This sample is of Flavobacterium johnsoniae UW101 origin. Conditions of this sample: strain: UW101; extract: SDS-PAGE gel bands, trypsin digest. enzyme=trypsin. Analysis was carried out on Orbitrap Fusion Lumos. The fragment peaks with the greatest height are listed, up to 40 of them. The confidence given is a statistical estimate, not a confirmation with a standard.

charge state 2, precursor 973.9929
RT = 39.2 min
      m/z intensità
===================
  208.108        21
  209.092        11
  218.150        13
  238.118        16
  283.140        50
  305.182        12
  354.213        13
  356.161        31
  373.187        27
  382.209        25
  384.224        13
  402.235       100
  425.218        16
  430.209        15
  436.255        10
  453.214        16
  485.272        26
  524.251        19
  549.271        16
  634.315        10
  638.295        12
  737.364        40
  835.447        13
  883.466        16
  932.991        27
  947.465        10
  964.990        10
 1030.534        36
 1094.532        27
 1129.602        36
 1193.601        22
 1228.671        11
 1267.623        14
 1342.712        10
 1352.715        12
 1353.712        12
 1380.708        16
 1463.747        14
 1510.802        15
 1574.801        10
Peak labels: 208.108 [b2-18]; 209.092 [b2-17]; 218.150 [y2]; 283.140 [internal-PAN]; 305.182 [y3]; 356.161 [b3-17]; 373.187 [b3]; 382.209 [internal-PANV]; 384.224 [y4-18]; 402.235 [y4]; 430.209 [internal-FPAN]; 453.214 [b4-17]; 485.272 [y5-64]; 524.251 [b5-17]; 549.271 [y5]; 638.295 [b6-17]; 737.364 [b7-17]; 835.447 [b8-18]; 883.466 [y9-64]; 947.465 [y9]; 964.990 [precursor-18^2+]; 1030.534 [y10-64]; 1094.532 [y10]; 1129.602 [y11-64]; 1193.601 [y11]; 1228.671 [y12-64]; 1267.623 [b12-18]; 1342.712 [y13-64]; 1380.708 [b13-18]; 1510.802 [y15-64]; 1574.801 [y15]
What it could be: {"QPFPANVVFNNGLM[+15.9949]PSAK": "fairly confident, 90%"}
Modified residues: oxidation on M14 | Molecular formula: C88H135N23O25S | Matched intensity: 84% | Protein: cellulase (Fjoh_1022, A5FL64) | Location: 21-38 | Organism: Flavobacterium johnsoniae | Order not fixed by the main ion series: Q1-F3, P4-V7, N10-L13, A17-K18